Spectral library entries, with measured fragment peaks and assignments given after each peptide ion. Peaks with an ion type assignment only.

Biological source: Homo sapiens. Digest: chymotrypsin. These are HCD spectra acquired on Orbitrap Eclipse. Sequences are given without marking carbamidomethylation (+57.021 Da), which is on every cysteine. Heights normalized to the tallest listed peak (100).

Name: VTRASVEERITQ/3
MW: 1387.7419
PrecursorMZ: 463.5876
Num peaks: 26
130.050 30 y1-NH3
147.076 29 y1
173.128 15 a2
201.123 21 b2
248.123 12 y2
357.220 13 b3
411.236 12 b4-NH3
487.298 19 a5
497.284 21 b5-H2O
514.779 74 b9^2
515.290 100 b5
517.304 17 y4
528.279 11 int EERI
571.324 13 b10^2
586.368 14 a6
612.842 28 b11-H2O^2
613.337 31 b11-NH3^2
614.363 34 b6
621.846 23 b11^2
636.349 16 y11-H2O^2
636.838 33 y11-NH3^2
645.343 51 y11^2
646.352 65 y5
743.409 20 b7
757.380 13 y6-H2O
775.396 50 y6
Estimated confidence: 99%

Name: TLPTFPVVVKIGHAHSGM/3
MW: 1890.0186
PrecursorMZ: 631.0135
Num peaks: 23
120.080 70 imm. F
187.144 100 a2
197.130 22 b2-H2O
215.139 34 b2
312.193 21 b3
320.141 36 y6^2
346.177 19 int PTF
413.240 26 b4
484.199 12 y5-H2O
559.638 25 y16^3
666.370 68 y13^2
696.296 12 y7
738.413 10 b7-H2O
739.899 30 y14^2
809.373 23 y8
838.956 29 y16^2
919.465 25 y9-H2O
937.471 18 y9
1018.535 33 y10-H2O
1036.535 33 y10
1135.594 24 y11
1331.729 26 y13
1332.722 29 y13 M+1
Estimated confidence: 99%

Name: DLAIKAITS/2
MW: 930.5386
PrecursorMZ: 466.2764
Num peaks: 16
189.088 3 y2-H2O
201.123 100 a2
207.098 9 y2
229.118 27 b2
300.156 15 b3
313.224 13 int AIK
384.262 18 int AIKA
413.241 4 b4
414.272 6 int KAIT
426.308 3 int LAIK
519.316 12 y5
541.335 2 b5
612.373 10 b6
632.400 6 y6
703.439 11 y7
725.456 3 b7
Estimated confidence: 99%

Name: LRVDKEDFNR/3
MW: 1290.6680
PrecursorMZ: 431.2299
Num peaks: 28
120.080 47 imm. F
127.087 5 b2-NH3^2
158.093 5 y1-NH3
175.119 37 y1
244.129 9 int DK
253.166 46 b2-NH3
270.193 26 b2
272.134 16 y2-NH3
289.162 31 y2
297.690 5 b5-H2O^2
341.267 6 a3
362.211 27 b6-H2O^2
369.259 7 b3
371.215 28 b6^2
419.201 8 y3-NH3
425.560 10 precursor-NH3^3
428.733 10 b7^2
436.231 84 y3
467.256 29 b4-NH3
484.289 100 b4
499.297 13 int RVDK
534.233 5 y4-NH3
551.258 94 y4
595.354 6 b5-NH3
612.383 42 b5
662.293 22 y5-H2O
680.303 43 y5
741.423 8 b6
Estimated confidence: 99%